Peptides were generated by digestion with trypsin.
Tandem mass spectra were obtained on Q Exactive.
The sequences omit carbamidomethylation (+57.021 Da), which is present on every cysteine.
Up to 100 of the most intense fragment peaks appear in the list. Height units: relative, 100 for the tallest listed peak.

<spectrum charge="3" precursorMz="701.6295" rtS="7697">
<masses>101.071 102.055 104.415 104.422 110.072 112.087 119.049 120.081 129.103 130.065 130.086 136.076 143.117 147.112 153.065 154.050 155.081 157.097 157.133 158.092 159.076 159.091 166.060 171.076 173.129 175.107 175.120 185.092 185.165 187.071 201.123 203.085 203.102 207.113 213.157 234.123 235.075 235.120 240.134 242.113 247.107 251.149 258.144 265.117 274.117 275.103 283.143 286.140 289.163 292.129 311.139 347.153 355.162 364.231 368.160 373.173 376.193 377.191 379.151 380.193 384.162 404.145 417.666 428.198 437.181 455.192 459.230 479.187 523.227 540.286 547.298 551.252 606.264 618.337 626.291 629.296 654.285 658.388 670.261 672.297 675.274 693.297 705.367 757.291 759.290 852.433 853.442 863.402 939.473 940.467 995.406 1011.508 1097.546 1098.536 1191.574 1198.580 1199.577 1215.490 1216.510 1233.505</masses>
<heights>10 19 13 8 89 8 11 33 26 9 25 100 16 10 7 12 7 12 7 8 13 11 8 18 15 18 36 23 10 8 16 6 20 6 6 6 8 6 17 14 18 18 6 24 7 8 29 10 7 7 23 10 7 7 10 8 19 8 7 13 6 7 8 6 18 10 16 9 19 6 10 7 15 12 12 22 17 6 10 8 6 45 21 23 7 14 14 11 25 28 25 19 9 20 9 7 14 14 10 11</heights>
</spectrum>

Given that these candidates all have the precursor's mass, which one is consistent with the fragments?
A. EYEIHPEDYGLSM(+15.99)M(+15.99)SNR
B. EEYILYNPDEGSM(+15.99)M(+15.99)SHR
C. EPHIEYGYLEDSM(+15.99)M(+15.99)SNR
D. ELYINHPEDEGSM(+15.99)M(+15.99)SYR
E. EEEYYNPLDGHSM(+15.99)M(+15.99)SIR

A
Matched b and y fragment ions: 9 for A, 1 for B, 7 for C, 1 for D and 1 for E.

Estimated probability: 99%
Peak labels:
175.120,y1
289.163,y2
376.193,y3
523.227,y4
670.261,y5
757.291,y6
379.151,y6++
672.297,b5
1233.505,b10
158.092,y1-NH3
459.230,y4-CH4SO
606.264,y5-CH4SO
693.297,y6-CH4SO
347.153,y6-CH4SO++
863.402,y8-CH4SO
455.192,y8-H2O++
275.103,b2-H2O
404.145,b3-H2O
654.285,b5-H2O
995.406,b8-H2O
1215.490,b10-H2O
102.055,a1
265.117,a2
240.134,GLS-H2O internal
258.144,GLS internal
380.193,EIH internal
479.187,HPED internal
110.072,immonium H
112.087,immonium R-NH3
136.076,immonium Y
Likely interfering peptide: TTTSASFSAGLAMR (2+, m/z 700.84): b2 203.102, y5 547.298, y6 618.337, y7 705.367, y8 852.433, y9 939.473, y12 1198.580